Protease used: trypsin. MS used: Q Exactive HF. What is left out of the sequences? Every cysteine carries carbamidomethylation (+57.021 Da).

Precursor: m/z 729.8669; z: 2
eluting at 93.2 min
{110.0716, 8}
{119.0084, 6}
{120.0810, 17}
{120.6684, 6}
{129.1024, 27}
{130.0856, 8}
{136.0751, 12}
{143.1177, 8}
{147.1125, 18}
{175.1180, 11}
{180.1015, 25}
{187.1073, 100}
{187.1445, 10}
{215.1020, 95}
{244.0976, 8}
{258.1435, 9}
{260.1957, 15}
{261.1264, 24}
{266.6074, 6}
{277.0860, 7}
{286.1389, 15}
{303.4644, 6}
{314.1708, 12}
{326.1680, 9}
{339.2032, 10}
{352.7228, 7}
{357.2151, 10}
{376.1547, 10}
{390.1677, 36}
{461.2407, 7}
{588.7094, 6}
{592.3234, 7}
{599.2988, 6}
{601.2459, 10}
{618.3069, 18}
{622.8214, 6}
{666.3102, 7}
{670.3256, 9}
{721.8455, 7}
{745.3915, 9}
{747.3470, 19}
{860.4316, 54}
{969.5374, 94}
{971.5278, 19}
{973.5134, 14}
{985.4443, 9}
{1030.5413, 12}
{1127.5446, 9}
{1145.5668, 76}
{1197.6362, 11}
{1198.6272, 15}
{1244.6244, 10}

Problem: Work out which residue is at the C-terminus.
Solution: K, that is, lysine.

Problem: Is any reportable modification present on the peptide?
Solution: Yes, this peptide has deamidation on N4.

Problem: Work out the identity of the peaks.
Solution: 147.1125 is y1 +K, 260.1957 is y2 +I, 618.3069 is y5 +NED, 747.3470 is y6 +E, 860.4316 is y7 +L, 973.5134 is y8 +I, 1030.5413 is y9 +G, 1145.5668 is y10 +N(+0.98), 1244.6244 is y11 +V, 622.8214 is y11 2+, 215.1020 is b2 +DV, 314.1708 is b3 +V, 599.2988 is b6 +N(+0.98)GI, 129.1024 is y1-H2O, 130.0856 is y1-NH3, 357.2151 is y3-H2O, 1127.5446 is y10-H2O, 187.1073 is a2, 286.1389 is int. N(+0.98)GI

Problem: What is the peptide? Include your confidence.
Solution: {"DVVN(+0.98)GILENEDIK": "almost certain"}

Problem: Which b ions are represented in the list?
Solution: b2, b3 and b6.